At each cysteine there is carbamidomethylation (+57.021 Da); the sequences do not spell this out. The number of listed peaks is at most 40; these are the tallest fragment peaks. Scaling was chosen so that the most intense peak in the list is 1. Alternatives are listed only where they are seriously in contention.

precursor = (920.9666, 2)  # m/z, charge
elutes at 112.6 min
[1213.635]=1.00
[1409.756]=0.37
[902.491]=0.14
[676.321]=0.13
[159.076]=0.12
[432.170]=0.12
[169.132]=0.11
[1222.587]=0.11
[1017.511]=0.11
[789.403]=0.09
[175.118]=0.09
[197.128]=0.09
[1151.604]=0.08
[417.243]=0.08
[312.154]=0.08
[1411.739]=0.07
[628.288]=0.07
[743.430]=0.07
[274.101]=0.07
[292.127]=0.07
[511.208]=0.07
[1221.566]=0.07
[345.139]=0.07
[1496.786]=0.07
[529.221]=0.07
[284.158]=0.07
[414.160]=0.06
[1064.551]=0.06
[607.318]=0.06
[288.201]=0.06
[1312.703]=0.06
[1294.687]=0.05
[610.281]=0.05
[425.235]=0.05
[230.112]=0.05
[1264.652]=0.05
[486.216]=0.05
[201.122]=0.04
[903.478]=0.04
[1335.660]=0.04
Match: SAADSPVPVDIISGDELR, 0.99
Mods: none
Chemical formula: C78H129N21O30
Monoisotopic mass: 1839.9214 Da
Cleavages seen: 13 of 17
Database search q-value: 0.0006
Precursor neutral mass: 1839.919 Da
Assigned peaks:
175.118: y(1)
288.201: y(2)
417.243: y(3)
676.321: y(6)
789.403: y(7)
902.491: y(8)
1017.511: y(9)
1213.635: y(11)
607.318: y(11)^2
1312.703: y(12)
1409.756: y(13)
1496.786: y(14)
159.076: b(2)
230.112: b(3)
345.139: b(4)
432.170: b(5)
529.221: b(6)
628.288: b(7)
1294.687: y(12)-H2O
414.160: b(5)-H2O
511.208: b(6)-H2O
610.281: b(7)-H2O
169.132: int(PV-CO)
197.128: int(PV)
201.122: int(IS)
274.101: int(ADS)
284.158: int(SPV)
312.154: int(PVD)
425.235: int(PVDI)

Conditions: Peptides were generated by digestion with trypsin. Mass spectrometer: Q Exactive.